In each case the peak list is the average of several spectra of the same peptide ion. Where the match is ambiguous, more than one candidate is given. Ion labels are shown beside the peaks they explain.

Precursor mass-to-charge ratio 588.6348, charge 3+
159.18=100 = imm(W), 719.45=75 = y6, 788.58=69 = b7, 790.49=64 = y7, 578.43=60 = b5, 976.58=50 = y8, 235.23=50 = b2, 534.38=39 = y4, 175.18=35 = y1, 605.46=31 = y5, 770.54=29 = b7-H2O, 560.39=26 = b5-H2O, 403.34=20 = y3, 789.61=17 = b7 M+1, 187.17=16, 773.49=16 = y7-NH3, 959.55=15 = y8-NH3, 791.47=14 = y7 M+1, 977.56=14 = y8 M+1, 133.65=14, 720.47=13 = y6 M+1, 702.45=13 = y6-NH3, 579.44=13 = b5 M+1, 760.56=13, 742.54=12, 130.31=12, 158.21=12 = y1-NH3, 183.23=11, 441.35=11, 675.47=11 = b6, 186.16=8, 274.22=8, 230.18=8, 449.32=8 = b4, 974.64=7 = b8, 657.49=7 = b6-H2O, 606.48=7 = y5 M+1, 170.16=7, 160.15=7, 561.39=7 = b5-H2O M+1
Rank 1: HPTLEPIWANAMLDR
Conf.: 0.99
Modified residues: none; Stretches of unproven order: H1-P2, T3-L4, L13-D14

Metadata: The material is from Zea mays. Fragmentation: HCD. Expect fragment mass errors of up to 0.5 m/z.